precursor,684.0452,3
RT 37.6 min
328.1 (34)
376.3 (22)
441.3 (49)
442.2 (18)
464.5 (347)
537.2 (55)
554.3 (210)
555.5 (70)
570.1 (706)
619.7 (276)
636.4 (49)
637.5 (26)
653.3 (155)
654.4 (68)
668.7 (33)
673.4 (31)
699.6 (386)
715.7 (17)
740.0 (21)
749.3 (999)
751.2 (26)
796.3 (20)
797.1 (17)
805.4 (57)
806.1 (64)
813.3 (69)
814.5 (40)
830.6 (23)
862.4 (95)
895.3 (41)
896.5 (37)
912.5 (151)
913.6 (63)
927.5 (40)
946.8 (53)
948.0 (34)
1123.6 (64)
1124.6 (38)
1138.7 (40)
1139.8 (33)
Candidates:
* NNVLIVC(cam)VPNPPIDEK(tmt)	99%
Monoisotopic mass: 2049.1132 Da
Bond coverage: 9 of 15
Protein match: Nuclear pore complex protein Nup50 (NUP50, Q9UKX7)
Protein positions: 422-437
Measured neutral mass: 2049.114 Da
Explained peaks:
328.1 (34) [b3+]
376.3 (22) [y1+]
441.3 (49) [b4+]
442.2 (18) [b4+ isotope]
464.5 (347) [y6++]
537.2 (55) [b5-NH3+]
554.3 (210) [b5+]
555.5 (70) [b5+ isotope]
570.1 (706) [y8++]
619.7 (276) [y9++]
636.4 (49) [b6-NH3+]
637.5 (26) [b6-NH3+ isotope]
653.3 (155) [b6+]
654.4 (68) [b6+ isotope]
668.7 (33) [unassigned]
673.4 (31) [unassigned]
699.6 (386) [y10++]
715.7 (17) [unassigned]
740.0 (21) [y11-H2O++]
749.3 (999) [y11++]
751.2 (26) [unassigned]
796.3 (20) [unassigned]
797.1 (17) [unassigned]
805.4 (57) [y12++]
806.1 (64) [unassigned]
813.3 (69) [unassigned]
814.5 (40) [unassigned]
830.6 (23) [y5+]
862.4 (95) [y13++]
895.3 (41) [unassigned]
896.5 (37) [unassigned]
912.5 (151) [b8+]
913.6 (63) [b8+ isotope]
927.5 (40) [y6+]
946.8 (53) [unassigned]
948.0 (34) [unassigned]
1123.6 (64) [b10+]
1124.6 (38) [b10+ isotope]
1138.7 (40) [y8+]
1139.8 (33) [y8+ isotope]

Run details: The sample derives from Homo sapiens. Lysates reduced (TCEP), alkylated (iodoacetamide), SP3 on-bead Lys-C/trypsin digestion, TMT labelling, pooling, high-pH reversed-phase fractionation into 24 fractions; LC-MS/MS with FAIMS on Orbitrap Fusion. Conditions of this sample: material: cell line lysate. Cleaved with trypsin. MS instrument: Orbitrap Fusion | fragmentation: CID. Expect fragment mass errors of up to 0.5 m/z.